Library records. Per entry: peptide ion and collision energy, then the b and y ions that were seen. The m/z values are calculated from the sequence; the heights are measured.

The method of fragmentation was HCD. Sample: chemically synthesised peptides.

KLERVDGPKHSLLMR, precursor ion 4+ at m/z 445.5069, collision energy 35
175.1190 83 y1
242.1863 4 b2
306.1594 14 y2
378.7129 34 y6(2+)
419.2435 44 y3
448.2534 5 b8(2+)
454.2614 4 b12(3+)
491.2867 4 y8(2+)
512.3009 9 b9(2+)
513.2805 18 y13(3+)
519.7975 18 y9(2+)
532.3276 31 y4
550.9751 52 y14(3+)
577.3110 14 y10(2+)
619.3596 100 y5
756.4185 23 y6
884.5135 4 y7
895.4996 21 b8

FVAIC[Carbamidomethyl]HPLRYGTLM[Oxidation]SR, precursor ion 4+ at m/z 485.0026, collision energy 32
175.1190 10 y1
205.0968 4 y3(2+)
247.1441 18 b2
262.1510 1 y2
318.1812 2 b3
403.8851 4 y10(3+)
449.5714 12 y11(3+)
500.2556 3 y8(2+)
502.9150 29 y12(3+)
522.2704 3 y4
540.6097 15 y13(3+)
556.7977 5 y9(2+)
564.2887 81 y14(3+)
597.3115 17 y15(3+)
605.3240 100 y10(2+)
623.3181 2 y5
673.8535 51 y11(2+)
680.3396 2 y6
708.3663 2 b12(2+)
753.8688 69 y12(2+)
810.4109 13 y13(2+)
838.4260 2 b14(2+)
843.4029 2 y7
845.9294 6 y14(2+)

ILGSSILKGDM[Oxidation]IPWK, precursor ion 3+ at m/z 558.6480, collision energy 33
147.1128 10 y1
227.1754 27 b2
284.1969 3 b3
333.1921 12 y2
371.2289 1 b4
430.2449 76 y3
458.2609 11 b5
495.7575 9 y8(2+)
543.3289 5 y4
552.2995 10 y9(2+)
566.3076 1 b11(2+)
571.3450 1 b6
608.8416 4 y10(2+)
652.3575 9 y11(2+)
690.3643 8 y5
695.8736 8 y12(2+)
724.3843 100 y13(2+)
780.9263 51 y14(2+)
805.3913 3 y6
862.4128 38 y7
990.5077 26 y8
1103.5918 15 y9
1131.6078 5 b11
1216.6759 2 y10
1303.7079 1 y11
1341.7446 1 b13

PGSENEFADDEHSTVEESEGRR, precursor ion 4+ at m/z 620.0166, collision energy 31
130.0854 6 y3(3+)
155.0815 27 b2
175.1190 15 y1
194.6244 12 y3(2+)
242.1135 15 b3
302.6617 24 y5(2+)
367.1830 16 y6(2+)
371.1561 16 b4
388.2415 5 y3
429.5410 27 y11(3+)
472.5552 26 y12(3+)
485.1991 11 b5
510.8975 23 y13(3+)
531.7623 15 y9(2+)
549.2398 19 y14(3+)
572.9188 25 y15(3+)
575.2784 100 y10(2+)
614.2416 30 b6
621.9417 31 y16(3+)
643.8078 41 y11(2+)
664.7549 8 b12(2+)
702.9702 10 y18(3+)
708.3291 25 y12(2+)
765.8426 38 y13(2+)
774.9950 8 y20(3+)
794.0022 15 y21(3+)
823.3561 62 y14(2+)
858.8746 82 y15(2+)
932.4088 52 y16(2+)
996.9301 9 y17(2+)
1062.4010 16 b10

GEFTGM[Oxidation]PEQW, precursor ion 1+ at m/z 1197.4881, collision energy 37
187.0713 48 b2
205.0972 96 y1
333.1557 100 y2
334.1397 30 b3
559.2511 86 y4
639.2443 13 b6

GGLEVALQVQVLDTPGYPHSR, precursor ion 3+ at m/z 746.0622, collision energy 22
175.1190 2 y1
228.1343 21 b3
248.6350 3 y4(2+)
262.1510 2 y2
357.1768 32 b4
407.2037 22 y7(2+)
456.2453 30 b5
457.7276 11 y8(2+)
496.2627 24 y4
515.2410 3 y9(2+)
527.2824 21 b6
571.7831 5 y10(2+)
621.3173 4 y11(2+)
640.3665 18 b7
659.3260 2 y5
685.3466 14 y12(2+)
716.3475 6 y6
734.8808 27 y13(2+)
768.4250 8 b8
798.9101 41 y14(2+)
813.4002 37 y7
855.4521 57 y15(2+)
867.4935 11 b9
890.9706 100 y16(2+)
914.4479 17 y8
940.5049 64 y17(2+)
995.5520 3 b10
1005.0262 29 y18(2+)
1029.4749 15 y9
1094.6205 5 b11
1142.5588 12 y10
1207.7045 2 b12
1241.6273 6 y11
1322.7314 2 b13
1369.6859 4 y12
1423.7792 2 b14
1468.7543 2 y13

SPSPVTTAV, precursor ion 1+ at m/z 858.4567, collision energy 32
118.0863 5 y1
185.0921 66 b2
189.1234 18 y2
272.1241 35 b3
369.1768 39 b4
391.2187 19 y4
468.2453 100 b5
587.3399 78 y6
670.3406 16 b7
741.3777 24 b8

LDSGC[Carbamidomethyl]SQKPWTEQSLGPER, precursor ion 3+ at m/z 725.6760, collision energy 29
175.1190 35 y1
229.1183 55 b2
373.1718 17 b4
401.2143 18 y3
458.2302 71 y8(2+)
458.2358 71 y4
571.3198 29 y5
650.3200 33 y11(2+)
658.3519 68 y6
695.3088 14 b12(2+)
714.3675 45 y12(2+)
786.4105 43 y7
821.9128 27 y14(2+)
859.3961 14 b15(2+)
876.3880 16 b8
901.9282 30 y15(2+)
915.4531 34 y8
930.4389 31 y16(2+)
973.9549 100 y17(2+)
1016.5007 26 y9
1031.4684 39 y18(2+)
1299.6328 35 y11

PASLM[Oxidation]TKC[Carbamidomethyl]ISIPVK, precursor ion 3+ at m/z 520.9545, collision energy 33
147.1128 57 y1
169.0972 33 b2
246.1812 13 y2
256.1292 10 b3
343.2340 100 y3
369.2133 6 b4
453.2146 7 b8(2+)
456.3181 6 y4
516.2487 9 b5
543.3501 14 y5
553.2726 9 b10(2+)
596.8251 11 y10(2+)
609.8147 5 b11(2+)
617.2963 5 b6
653.3671 9 y11(2+)
656.4341 7 y6
658.3411 3 b12(2+)
696.8831 39 y12(2+)
732.4017 37 y13(2+)
745.3913 5 b7
816.4648 27 y7
944.5598 4 y8
1045.6074 4 y9

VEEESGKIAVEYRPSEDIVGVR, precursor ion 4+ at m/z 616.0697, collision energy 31
175.1190 8 y1
215.6423 2 y4(2+)
229.1183 46 b2
274.1874 1 y2
331.2088 14 y3
358.1609 6 b3
380.1796 1 b7(2+)
430.2773 15 y4
436.7216 1 b8(2+)
486.2614 1 y9(2+)
487.2035 2 b4
543.3613 10 y5
564.3120 2 y10(2+)
568.3090 2 y15(3+)
611.0073 4 y16(3+)
630.0144 6 y17(3+)
645.8437 42 y11(2+)
658.3882 2 y6
659.0251 24 y18(3+)
702.0393 24 y19(3+)
710.3650 35 y12(2+)
745.0535 100 y20(3+)
759.3519 4 b7
759.8992 35 y13(2+)
788.0677 65 y21(3+)
794.4043 1 b14(2+)
795.4177 69 y14(2+)
837.9203 1 b15(2+)
851.9598 42 y15(2+)
872.4360 4 b8
874.4629 2 y8
902.4416 2 b16(2+)
916.0073 2 y16(2+)
943.4731 5 b9
944.5180 9 y17(2+)
959.9551 9 b17(2+)
971.5156 7 y9
988.0340 13 y18(2+)
1016.4971 2 b18(2+)
1052.5553 3 y19(2+)

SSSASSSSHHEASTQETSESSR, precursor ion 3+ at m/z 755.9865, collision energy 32
175.0713 27 b2
262.1034 9 b3
349.1830 12 y3
420.1725 9 b5
542.7181 10 b11(2+)
565.2576 31 y5
578.2367 29 b12(2+)
621.7527 10 b13(2+)
666.3053 39 y6
724.8160 17 y13(2+)
736.3058 14 b15(2+)
793.3455 11 y14(2+)
795.3479 36 y7
800.8271 10 b16(2+)
880.3775 18 y16(2+)
923.4065 29 y8
923.8936 44 y17(2+)
959.3883 13 b19(2+)
967.4095 100 y18(2+)
1002.9043 55 b20(2+)
1002.9281 55 y19(2+)
1024.4541 17 y9
1046.4441 73 y20(2+)
1182.5233 20 y11
1311.5659 21 y12
1448.6248 17 y13

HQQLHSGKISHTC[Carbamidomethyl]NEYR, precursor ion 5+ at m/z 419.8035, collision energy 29
175.1190 42 y1
266.1248 10 b2
322.6668 27 b5(2+)
338.1823 100 y2
366.1828 10 b6(2+)
394.1833 15 b3
394.6935 10 b7(2+)
418.5548 37 b11(3+)
452.2373 33 b12(3+)
458.7410 13 b8(2+)
467.2249 35 y3
505.5809 20 b13(3+)
507.2674 17 b4
543.5952 28 b14(3+)
581.2678 26 y4

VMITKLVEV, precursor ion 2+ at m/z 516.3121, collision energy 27
118.0863 12 y1
231.1162 54 b2
247.1288 5 y2
343.7171 1 b6(2+)
344.2002 4 b3
346.1973 1 y3
401.2577 4 y7(2+)
445.2479 3 b4
457.7726 3 b8(2+)
459.2813 2 y4
466.7779 4 y8(2+)
573.3429 2 b5
587.3763 10 y5
686.4269 11 b6
688.4240 42 y6
785.4954 14 b7
801.5081 100 y7
914.5380 14 b8
932.5485 20 y8

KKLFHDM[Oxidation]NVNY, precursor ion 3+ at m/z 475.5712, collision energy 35
129.1022 42 b2(2+)
182.0812 65 y1
257.1972 9 b2
296.1241 6 y2
370.2813 6 b3
385.2214 9 b6(2+)
458.7391 24 b7(2+)
515.7606 100 b8(2+)
517.3497 5 b4
565.2948 24 b9(2+)
622.3162 11 b10(2+)
654.4086 9 b5
769.4355 9 b6
916.4709 2 b7
1030.5139 3 b8